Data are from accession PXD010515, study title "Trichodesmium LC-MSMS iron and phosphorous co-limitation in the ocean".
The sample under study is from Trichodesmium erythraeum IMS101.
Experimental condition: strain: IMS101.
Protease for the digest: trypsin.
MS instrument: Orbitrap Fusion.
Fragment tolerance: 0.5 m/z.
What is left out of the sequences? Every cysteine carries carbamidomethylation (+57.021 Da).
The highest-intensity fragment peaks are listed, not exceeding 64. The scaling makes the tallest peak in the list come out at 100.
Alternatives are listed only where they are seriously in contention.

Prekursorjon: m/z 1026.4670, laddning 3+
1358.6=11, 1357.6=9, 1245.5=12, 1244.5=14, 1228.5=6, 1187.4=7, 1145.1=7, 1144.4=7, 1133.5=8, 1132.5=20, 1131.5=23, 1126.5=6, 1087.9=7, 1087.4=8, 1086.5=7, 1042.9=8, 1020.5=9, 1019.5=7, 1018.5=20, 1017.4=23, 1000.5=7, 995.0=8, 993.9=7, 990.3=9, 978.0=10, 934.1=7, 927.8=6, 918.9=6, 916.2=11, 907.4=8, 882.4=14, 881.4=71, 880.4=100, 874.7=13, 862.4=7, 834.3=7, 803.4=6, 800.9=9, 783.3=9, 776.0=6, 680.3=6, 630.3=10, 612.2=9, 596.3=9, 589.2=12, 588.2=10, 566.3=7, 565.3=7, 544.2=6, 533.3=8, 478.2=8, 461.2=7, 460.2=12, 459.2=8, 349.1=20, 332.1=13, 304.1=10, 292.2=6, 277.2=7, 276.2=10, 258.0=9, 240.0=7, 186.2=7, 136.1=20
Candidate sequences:
1. QGYQEGENANNASDLELLNHPSYQETR (confidence 98%)
Chemical formula: C128H193N39O50
Calculated monoisotopic mass: 3076.3758 Da
Precursor mass error: +1.1 ppm
Bonds covered: 13 of 26
Source protein: Ribonuclease, Rne/Rng family (Tery_0483, Q118Y5)
Position in protein: 457-483
Organism: Trichodesmium erythraeum
Neutral mass: 3076.379 Da
Order not fixed by the main ion series: Q1-G2, Q4-N8, A9-N10, N11-D14, L15-E16, S22-Y23, Q24-E25, T26-R27
Ions assigned:
- Y immonium, 136.1
- b2, 186.2
- y2, 276.2
- b3-NH3 or b6++, 332.1
- b3, 349.1
- b4-H2O, 459.2
- b4-NH3, 460.2
- y4, 533.3
- b5-H2O, 588.2
- b5-NH3, 589.2
- y6, 783.3
- y13++, 800.9
- y7-H2O, 862.4
- y7, 880.4
- y7 M+1, 881.4
- y17++, 993.9
- y8-NH3, 1000.5
- y8, 1017.4
- precursor-H2O+++, 1020.5
- y19++, 1086.5
- y9, 1131.5
- y9 M+1, 1132.5
- b11-H2O, 1187.4
- y10, 1244.5
- y10 M+1, 1245.5
- y11, 1357.6